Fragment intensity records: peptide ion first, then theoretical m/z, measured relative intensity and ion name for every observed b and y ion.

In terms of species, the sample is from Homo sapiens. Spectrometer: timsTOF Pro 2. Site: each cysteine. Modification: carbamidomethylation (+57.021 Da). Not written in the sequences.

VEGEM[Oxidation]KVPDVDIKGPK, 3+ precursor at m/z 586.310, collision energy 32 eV
229.118	35	b2
244.166	54	y2
286.140	39	b3
378.734	63	y7(2+)
395.194	41	b7(2+)
429.282	75	y4
484.774	54	y9(2+)
501.234	54	b9(2+)
542.366	41	y5
550.768	51	b10(2+)
598.356	93	y11(2+)
657.393	63	y6
671.874	56	y12(2+)
690.313	30	b6
756.461	100	y7
757.382	48	b14(2+)
764.906	77	y14(2+)
789.381	71	b7
829.427	52	y15(2+)
871.488	33	y8
968.541	45	y9
1067.609	25	y10

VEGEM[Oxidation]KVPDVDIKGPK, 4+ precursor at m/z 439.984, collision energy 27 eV
229.118	21	b2
244.166	12	y2
301.187	37	y3
378.734	41	y7(2+)
395.194	33	b7(2+)
429.282	41	y4
484.774	87	y9(2+)
534.308	29	y10(2+)
542.366	35	y5
598.356	40	y11(2+)
657.393	38	y6
671.874	18	y12(2+)
690.313	14	b6
736.395	21	y13(2+)
756.461	38	y7
789.381	25	b7
829.427	33	y15(2+)
871.488	100	y8
968.541	29	y9
1067.609	23	y10

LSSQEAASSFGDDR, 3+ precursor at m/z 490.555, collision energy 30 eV
290.146	100	y2
405.173	28	y3
462.194	58	y4
463.204	34	y9(2+)
545.257	43	b5
609.263	78	y5
616.294	63	b6
687.331	28	b7
696.295	66	y6
783.327	42	y7
854.364	26	y8
925.401	30	y9
1054.444	24	y10

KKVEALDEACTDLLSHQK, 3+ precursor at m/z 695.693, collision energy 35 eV
412.230	64	y3
492.772	100	b9(2+)
586.790	59	y10(2+)
612.346	49	y5
784.456	23	b7
793.908	61	b14(2+)
840.457	78	y7
913.499	41	b8
914.941	66	y16(2+)
941.505	54	y8
984.536	15	b9
1101.536	56	y9

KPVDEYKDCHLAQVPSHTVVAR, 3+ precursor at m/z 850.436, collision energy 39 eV
433.746	76	y8(2+)
440.250	33	b4
444.293	64	y4
545.341	42	y5
568.258	65	b9(2+)
639.370	44	y12(2+)
693.330	76	b11(2+)
728.848	100	b12(2+)
769.432	62	y7
792.877	57	b13(2+)
842.412	81	b14(2+)
866.484	62	y8
965.553	52	y9
975.478	4	b8
991.007	20	y17(2+)
1093.611	36	y10
1164.648	52	y11
1277.732	47	y12

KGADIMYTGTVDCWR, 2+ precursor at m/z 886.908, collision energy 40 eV
372.188	93	b4
521.229	53	y3
616.312	100	b6
735.324	68	y5
779.376	67	b7
893.393	31	y7
994.441	49	y8
1157.504	61	y9

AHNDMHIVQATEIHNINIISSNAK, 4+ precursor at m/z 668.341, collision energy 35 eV
209.103	20	b2
323.146	16	b3
353.640	75	b6(2+)
410.182	57	b7(2+)
419.225	27	y4
438.173	34	b4
459.716	53	b8(2+)
506.257	100	y5
523.745	29	b9(2+)
559.264	24	b10(2+)
569.214	27	b5
605.831	30	y11(2+)
609.788	26	b11(2+)
619.341	23	y6
674.309	30	b12(2+)
706.273	42	b6
732.425	31	y7
799.381	22	b14(2+)
812.936	9	y15(2+)
819.357	26	b7
846.468	12	y8
876.966	27	y16(2+)
918.425	28	b8
926.500	38	y17(2+)
959.552	20	y9
969.966	22	b17(2+)
1026.508	28	b18(2+)
1046.484	18	b9
1073.595	20	y10
1218.568	12	b11

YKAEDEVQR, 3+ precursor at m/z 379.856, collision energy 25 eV
292.166	41	b2
303.178	63	y2
402.246	95	y3
418.195	59	b7(2+)
487.749	100	y8(2+)
492.245	32	b4
531.289	18	y4
607.272	39	b5
646.315	44	y5
736.315	29	b6
775.358	20	y6
846.395	23	y7

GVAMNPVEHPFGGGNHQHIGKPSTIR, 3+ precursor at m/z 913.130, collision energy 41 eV
228.134	93	b3
359.175	57	b4
473.218	66	b5
568.830	58	y10(2+)
570.270	62	b6
573.336	100	y5
669.339	69	b7
758.452	58	y7
798.381	14	b8
871.536	54	y8
901.974	83	y17(2+)
935.440	82	b9
970.504	63	y18(2+)
1035.025	71	y19(2+)
1083.026	73	b21(2+)
1133.085	78	y21(2+)
1190.107	22	y22(2+)
1282.135	87	b25(2+)